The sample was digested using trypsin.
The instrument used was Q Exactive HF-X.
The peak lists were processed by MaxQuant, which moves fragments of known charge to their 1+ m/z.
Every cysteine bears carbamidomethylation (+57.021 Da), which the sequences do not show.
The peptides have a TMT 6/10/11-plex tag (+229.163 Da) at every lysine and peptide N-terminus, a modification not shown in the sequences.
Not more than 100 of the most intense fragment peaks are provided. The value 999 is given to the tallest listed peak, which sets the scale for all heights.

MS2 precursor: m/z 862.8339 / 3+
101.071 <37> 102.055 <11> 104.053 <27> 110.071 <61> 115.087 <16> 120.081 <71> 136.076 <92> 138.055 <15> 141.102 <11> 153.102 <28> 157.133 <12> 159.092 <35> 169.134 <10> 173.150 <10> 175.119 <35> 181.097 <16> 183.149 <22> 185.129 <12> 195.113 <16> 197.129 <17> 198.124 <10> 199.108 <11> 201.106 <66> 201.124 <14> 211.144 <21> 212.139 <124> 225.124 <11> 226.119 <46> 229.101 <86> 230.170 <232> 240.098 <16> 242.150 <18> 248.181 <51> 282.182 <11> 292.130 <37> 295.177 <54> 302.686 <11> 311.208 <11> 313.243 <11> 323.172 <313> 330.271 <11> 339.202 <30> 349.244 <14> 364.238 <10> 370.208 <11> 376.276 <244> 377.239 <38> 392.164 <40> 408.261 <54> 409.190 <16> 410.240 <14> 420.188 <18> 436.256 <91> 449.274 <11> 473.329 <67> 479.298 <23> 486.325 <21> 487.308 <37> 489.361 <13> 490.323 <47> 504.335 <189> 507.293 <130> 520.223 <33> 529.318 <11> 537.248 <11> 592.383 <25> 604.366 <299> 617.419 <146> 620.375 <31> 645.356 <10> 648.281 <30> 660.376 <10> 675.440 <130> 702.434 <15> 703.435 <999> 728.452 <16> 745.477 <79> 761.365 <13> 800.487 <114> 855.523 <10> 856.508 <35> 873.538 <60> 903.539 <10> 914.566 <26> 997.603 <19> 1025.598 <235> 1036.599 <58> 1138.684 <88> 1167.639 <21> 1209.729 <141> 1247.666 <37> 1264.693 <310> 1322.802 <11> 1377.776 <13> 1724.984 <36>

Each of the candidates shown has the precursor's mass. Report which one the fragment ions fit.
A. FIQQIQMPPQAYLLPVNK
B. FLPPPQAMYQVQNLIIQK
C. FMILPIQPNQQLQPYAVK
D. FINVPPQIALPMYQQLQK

D, i.e. FINVPPQIALPMYQQLQK. Tally of matched b and y ions: 3 for A, 5 for B, 2 for C and 18 for D.

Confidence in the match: 0.99
Interpreted peaks: 101.071 -> Q immonium; 104.053 -> M immonium; 120.081 -> F immonium; 136.076 -> Y immonium; 157.133 -> int IA-CO; 169.134 -> int VP-CO; 183.149 -> int LP-CO; 185.129 -> int IA; 195.113 -> int PP; 197.129 -> int VP; 198.124 -> int PQ-CO; 201.106 -> int PM-CO; 211.144 -> int LP; 226.119 -> int PQ; 229.101 -> int PM; 230.170 -> tag ion; 242.150 -> int QI; 282.182 -> int ALP; 292.130 -> int YQ; 323.172 -> int PPQ; 339.202 -> int PQI; 349.244 -> a1; 370.208 -> int QQL; 376.276 -> y1; 377.239 -> b1; 392.164 -> int PMY; 410.240 -> int PQIA; 420.188 -> int YQQ; 436.256 -> int PPQI; 486.325 -> y2-H2O; 487.308 -> y2-NH3; 490.323 -> b2; 504.335 -> y2; 507.293 -> int PPQIA; 520.223 -> int PMYQ; 604.366 -> b3; 617.419 -> y3; 620.375 -> int PPQIAL; 648.281 -> int PMYQQ; 675.440 -> a4; 703.435 -> b4; 728.452 -> y4-NH3; 745.477 -> y4; 761.365 -> int PMYQQL; 800.487 -> b5; 856.508 -> y5-NH3; 873.538 -> y5; 997.603 -> a7; 1025.598 -> b7; 1036.599 -> y6; 1138.684 -> b8; 1167.639 -> y7; 1209.729 -> b9; 1247.666 -> y8-NH3; 1264.693 -> y8; 1322.802 -> b10; 1377.776 -> y9